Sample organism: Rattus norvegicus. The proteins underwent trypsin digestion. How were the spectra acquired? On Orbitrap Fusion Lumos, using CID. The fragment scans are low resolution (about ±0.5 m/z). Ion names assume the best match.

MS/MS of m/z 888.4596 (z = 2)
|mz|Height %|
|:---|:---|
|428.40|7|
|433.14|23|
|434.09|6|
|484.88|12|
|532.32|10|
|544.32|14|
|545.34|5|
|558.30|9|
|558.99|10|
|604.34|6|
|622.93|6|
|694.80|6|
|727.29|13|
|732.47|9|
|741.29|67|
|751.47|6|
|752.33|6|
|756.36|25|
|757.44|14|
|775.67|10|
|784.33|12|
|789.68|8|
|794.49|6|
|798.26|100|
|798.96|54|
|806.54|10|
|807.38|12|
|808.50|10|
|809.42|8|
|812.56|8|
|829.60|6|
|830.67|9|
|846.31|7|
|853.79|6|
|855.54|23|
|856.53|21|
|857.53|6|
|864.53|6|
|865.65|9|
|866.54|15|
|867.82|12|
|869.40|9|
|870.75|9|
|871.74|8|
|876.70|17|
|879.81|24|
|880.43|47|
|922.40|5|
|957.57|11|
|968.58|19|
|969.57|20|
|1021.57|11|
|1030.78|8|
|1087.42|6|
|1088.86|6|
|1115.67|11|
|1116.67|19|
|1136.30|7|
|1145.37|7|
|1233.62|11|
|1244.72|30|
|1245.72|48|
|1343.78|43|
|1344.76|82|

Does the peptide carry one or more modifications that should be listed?
Yes, namely a TMT 6/10/11-plex tag on the N-terminus.

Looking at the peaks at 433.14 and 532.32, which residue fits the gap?
Gap of 99.18 observed, consistent with residue mass 99.07 for valine (V).

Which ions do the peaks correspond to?
y3 at 433.14, y3 iso1 at 434.09, y4 at 532.32, b3 at 544.32, b3 iso1 at 545.34, b5 at 756.36, b5 iso1 at 757.44, b12++ at 798.26, b6 at 855.54, precursor-H2O++ at 879.81, precursor-NH3++ at 880.43, b7 at 968.58, b8 at 1115.67, b9 at 1244.72, b10 at 1343.78

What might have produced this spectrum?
{"[TMT6plex]-SINPDVLFEVHNY": "99%"}

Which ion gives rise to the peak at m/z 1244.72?
m/z 1244.72 = b9; the first 9 residues (SINPDVLFE), charge 1+.

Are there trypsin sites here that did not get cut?
None present.

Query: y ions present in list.
y3 and y4.